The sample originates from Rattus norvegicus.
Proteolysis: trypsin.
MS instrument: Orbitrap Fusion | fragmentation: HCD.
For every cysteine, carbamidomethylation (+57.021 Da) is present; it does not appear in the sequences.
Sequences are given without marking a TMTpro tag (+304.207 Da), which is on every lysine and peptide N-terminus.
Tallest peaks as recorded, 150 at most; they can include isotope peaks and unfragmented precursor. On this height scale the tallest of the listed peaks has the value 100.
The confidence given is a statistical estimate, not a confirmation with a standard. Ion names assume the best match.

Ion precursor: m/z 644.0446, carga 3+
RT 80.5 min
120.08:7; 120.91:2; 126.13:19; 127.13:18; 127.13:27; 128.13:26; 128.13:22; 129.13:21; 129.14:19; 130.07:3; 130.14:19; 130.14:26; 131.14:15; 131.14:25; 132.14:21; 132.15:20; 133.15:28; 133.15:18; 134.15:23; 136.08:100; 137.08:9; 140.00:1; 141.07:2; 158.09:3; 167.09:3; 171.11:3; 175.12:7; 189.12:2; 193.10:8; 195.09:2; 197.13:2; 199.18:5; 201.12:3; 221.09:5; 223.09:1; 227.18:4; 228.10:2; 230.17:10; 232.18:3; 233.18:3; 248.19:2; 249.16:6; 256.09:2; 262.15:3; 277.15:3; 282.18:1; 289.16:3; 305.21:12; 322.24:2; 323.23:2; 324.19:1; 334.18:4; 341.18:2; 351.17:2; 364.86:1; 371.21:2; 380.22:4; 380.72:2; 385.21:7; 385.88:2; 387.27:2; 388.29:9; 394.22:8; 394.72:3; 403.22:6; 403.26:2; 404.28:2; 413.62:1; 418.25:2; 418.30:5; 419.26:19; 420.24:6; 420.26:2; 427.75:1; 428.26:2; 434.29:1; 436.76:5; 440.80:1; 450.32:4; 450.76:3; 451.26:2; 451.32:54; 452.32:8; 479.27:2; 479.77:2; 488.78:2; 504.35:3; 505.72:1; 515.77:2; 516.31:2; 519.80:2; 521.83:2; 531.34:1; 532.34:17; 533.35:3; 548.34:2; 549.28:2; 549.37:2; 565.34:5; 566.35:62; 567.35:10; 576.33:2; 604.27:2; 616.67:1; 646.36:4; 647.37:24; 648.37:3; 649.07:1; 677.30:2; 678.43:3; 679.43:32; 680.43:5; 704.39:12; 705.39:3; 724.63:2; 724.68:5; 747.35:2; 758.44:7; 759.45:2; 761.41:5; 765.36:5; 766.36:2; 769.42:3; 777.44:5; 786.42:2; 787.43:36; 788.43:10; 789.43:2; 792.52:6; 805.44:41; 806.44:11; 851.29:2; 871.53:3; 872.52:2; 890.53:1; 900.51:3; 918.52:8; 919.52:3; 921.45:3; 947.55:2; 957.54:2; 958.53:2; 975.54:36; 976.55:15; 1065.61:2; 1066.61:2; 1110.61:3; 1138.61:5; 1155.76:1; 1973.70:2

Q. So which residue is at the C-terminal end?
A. K (lysine).

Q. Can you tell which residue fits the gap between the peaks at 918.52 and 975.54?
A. Measured gap 57.02 versus residue mass 57.02: a match to glycine (G).

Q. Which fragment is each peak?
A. 451.32 -> y1, 566.35 -> y2, 679.43 -> y3, 792.52 -> y4, 419.26 -> b1, 532.34 -> b2, 647.37 -> b3, 704.39 -> b4, 805.44 -> b5, 918.52 -> b6, 975.54 -> b7, 1138.61 -> b8, 434.29 -> y1-NH3, 548.34 -> y2-H2O, 787.43 -> b5-H2O, 900.51 -> b6-H2O, 957.54 -> b7-H2O, 504.35 -> a2, 777.44 -> a5, 890.53 -> a6, 947.55 -> a7, 1110.61 -> a8, 171.11 -> int. LG, 193.10 -> int. GY-CO, 199.18 -> int. LL-CO, 221.09 -> int. GY, 227.18 -> int. LL, 249.16 -> int. YL-CO, 277.15 -> int. YL, 334.18 -> int. LGY, 136.08 -> Y immonium, 305.21 -> whole tag, 126.13 -> reporter, 127.13 -> reporter, 127.13 -> reporter, 128.13 -> reporter, 128.13 -> reporter, 129.13 -> reporter, 129.14 -> reporter, 130.14 -> reporter, 130.14 -> reporter, 131.14 -> reporter, 131.14 -> reporter, 132.14 -> reporter, 132.15 -> reporter, 133.15 -> reporter, 133.15 -> reporter, 134.15 -> reporter, 137.08 -> Y immonium isotope, 420.26 -> b1 isotope, 452.32 -> y1 isotope, 533.35 -> b2 isotope, 567.35 -> y2 isotope, 648.37 -> b3 isotope, 680.43 -> y3 isotope, 705.39 -> b4 isotope, 788.43 -> b5-H2O isotope, 789.43 -> b5-H2O 2nd isotope, 806.44 -> b5 isotope, 919.52 -> b6 isotope, 976.55 -> b7 isotope

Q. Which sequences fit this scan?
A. NLDGTLGYLLDK - confident
Probably co-isolated: DEESVGHLLEEVLR (3+, m/z 643.68): 175.12 -> y1, 387.27 -> y3, 516.31 -> y4, 549.28 -> b2, 758.44 -> y6, 765.36 -> b4, 871.53 -> y7, 921.45 -> b6, 1065.61 -> y9